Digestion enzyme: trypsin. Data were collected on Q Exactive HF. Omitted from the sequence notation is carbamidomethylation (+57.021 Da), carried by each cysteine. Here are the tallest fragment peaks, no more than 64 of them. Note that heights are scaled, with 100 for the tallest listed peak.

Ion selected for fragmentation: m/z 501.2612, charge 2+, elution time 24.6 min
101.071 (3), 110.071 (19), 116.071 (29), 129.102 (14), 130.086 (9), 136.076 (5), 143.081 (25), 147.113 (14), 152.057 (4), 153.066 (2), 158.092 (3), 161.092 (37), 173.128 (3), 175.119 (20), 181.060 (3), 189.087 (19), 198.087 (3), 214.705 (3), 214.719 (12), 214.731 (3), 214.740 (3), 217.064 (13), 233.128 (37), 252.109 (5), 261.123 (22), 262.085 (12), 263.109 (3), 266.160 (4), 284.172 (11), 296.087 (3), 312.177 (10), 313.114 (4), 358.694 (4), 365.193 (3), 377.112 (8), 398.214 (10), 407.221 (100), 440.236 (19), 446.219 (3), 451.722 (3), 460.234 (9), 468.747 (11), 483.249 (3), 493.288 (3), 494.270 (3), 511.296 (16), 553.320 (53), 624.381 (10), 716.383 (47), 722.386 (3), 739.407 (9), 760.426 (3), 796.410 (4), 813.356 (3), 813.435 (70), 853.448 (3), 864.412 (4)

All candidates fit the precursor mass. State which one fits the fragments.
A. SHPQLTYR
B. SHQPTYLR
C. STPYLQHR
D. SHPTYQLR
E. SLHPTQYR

C, namely STPYLQHR. Match counts for b and y ions: 1 for A, 1 for B, 9 for C, 1 for D and 1 for E.

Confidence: very high
Ion assignments:
* 175.12 = y1
* 312.18 = y2
* 440.24 = y3
* 553.32 = y4
* 716.38 = y5
* 358.69 = y5++
* 813.44 = y6
* 407.22 = y6++
* 189.09 = b2
* 158.09 = y1-NH3
* 796.41 = y6-NH3
* 161.09 = a2
* 233.13 = internal PY-CO
* 261.12 = internal PY
* 101.07 = Imm-Q
* 110.07 = Imm-H
* 136.08 = Imm-Y
Looks chimeric with: M(+15.99)NDILNHK, 2+, precursor 500.75. Ions: y1 147.11, b2 262.09, y2 284.17, b3 377.11, y3 398.21, y4 511.30, y5 624.38, y6 739.41, y7 853.45